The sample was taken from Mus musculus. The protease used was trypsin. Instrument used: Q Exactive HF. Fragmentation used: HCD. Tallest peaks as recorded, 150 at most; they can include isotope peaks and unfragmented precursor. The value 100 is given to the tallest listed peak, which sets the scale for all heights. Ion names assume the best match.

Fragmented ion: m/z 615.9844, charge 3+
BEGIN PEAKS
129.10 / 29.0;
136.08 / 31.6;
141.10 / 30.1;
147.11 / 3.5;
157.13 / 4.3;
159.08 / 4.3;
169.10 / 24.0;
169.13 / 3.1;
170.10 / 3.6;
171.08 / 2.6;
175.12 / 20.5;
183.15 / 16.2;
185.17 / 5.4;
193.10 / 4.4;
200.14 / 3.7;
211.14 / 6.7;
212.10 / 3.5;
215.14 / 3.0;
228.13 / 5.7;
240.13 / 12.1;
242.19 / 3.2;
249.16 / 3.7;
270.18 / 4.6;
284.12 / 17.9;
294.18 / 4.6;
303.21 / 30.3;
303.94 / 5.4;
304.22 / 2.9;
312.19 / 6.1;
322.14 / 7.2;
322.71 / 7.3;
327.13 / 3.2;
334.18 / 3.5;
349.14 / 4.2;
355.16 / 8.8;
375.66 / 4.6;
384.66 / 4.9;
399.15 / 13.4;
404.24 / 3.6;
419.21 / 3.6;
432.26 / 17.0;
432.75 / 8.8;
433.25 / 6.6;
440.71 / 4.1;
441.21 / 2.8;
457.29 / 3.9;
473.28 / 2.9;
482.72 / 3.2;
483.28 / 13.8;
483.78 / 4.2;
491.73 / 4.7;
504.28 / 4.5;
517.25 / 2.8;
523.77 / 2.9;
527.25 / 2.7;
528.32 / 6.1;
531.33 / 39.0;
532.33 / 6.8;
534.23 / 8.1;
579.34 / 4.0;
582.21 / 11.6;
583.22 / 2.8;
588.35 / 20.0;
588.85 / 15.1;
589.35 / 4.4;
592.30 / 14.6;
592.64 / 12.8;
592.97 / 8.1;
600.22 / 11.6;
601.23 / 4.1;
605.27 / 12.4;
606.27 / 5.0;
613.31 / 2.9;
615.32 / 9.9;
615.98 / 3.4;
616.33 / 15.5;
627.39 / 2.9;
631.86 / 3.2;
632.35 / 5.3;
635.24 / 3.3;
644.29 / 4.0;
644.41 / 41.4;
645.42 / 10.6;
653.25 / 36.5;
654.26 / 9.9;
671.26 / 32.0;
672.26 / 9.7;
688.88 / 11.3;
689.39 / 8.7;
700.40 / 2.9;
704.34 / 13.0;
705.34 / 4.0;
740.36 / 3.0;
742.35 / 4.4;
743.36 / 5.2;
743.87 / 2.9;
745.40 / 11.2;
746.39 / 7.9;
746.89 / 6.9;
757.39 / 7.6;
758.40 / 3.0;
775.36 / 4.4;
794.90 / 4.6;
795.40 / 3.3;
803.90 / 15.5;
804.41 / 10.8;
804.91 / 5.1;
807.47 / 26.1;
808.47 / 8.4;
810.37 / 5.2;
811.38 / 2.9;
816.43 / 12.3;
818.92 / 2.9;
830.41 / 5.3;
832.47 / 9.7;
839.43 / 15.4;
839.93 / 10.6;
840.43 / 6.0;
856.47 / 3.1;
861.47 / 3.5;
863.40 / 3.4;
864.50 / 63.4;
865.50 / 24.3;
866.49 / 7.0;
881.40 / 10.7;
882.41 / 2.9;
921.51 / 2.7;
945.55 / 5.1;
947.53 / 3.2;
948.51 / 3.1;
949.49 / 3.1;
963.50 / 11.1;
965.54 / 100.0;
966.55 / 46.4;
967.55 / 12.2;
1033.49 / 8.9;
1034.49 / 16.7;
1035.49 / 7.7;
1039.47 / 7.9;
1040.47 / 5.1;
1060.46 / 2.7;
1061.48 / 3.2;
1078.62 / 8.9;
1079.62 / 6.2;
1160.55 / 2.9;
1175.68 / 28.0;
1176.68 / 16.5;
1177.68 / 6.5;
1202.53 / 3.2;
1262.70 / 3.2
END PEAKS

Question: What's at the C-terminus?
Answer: R, that is, arginine.

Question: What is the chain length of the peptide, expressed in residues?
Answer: Number of residues: 18.

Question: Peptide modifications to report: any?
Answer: No.

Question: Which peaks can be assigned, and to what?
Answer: 965.54 y8+, 864.50 y7+, 966.55 y8+ isotope, 644.41 y5+, 531.33 y4+, 653.25 b8-H2O+, 671.26 b8+, 136.08 imm Y, 303.21 y2+, 141.10 a2+, 1175.68 y10+, 807.47 y6+, 865.50 y7+ isotope, 169.10 b2+, 175.12 y1+, 588.35 y10++, 284.12 int(PAD), 432.26 y3+, 1176.68 y10+ isotope, 183.15 int(PI-CO), 803.90 y15++, 839.43 y16++, 588.85 y10++ isotope, 592.30 y17+++, 483.28 y8++, 399.15 int(PADD), 592.64 y17+++ isotope, 967.55 y8+ 2nd isotope, 240.13 b3+, 688.88 y13++, 804.41 y15++ isotope, 881.40 b10+, 839.93 y16++ isotope, 645.42 y5+ isotope, 654.26 b8-H2O+ isotope, 672.26 b8+ isotope, 1078.62 y9+, 432.75 y7++, 355.16 b4+, 746.39 y14++, 1039.47 b12+, 322.71 y5++, 322.14 int(TGY), 746.89 y14++ isotope, 532.33 y4+ isotope, 211.14 int(PI), 1177.68 y10+ 2nd isotope, 1079.62 y9+ isotope, 312.19 int(PIT), 840.43 y16++ 2nd isotope, 830.41 y16-H2O++, 1040.47 b12+ isotope, 804.91 y15++ 2nd isotope, 794.90 y15-H2O++, 294.18 int(PIT-H2O), 589.35 y10++ 2nd isotope, 159.08 int(TG), 483.78 y8++ isotope, 579.34 y10-H2O++, 404.24 y6++, 170.10 b2+ isotope, 334.18 int(GYL), 615.98 parent+++, 863.40 b10-H2O+, 795.40 y15-H2O++ isotope, 947.53 y8-H2O+, 1262.70 y11+, 631.86 y11++, 1202.53 b13+, 948.51 y8-NH3+, 215.14 int(IT), 304.22 y2+ isotope, 627.39 y5-NH3+, 882.41 b10+ isotope

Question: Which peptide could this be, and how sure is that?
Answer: APADDGGSPITGYLVEKR [99%]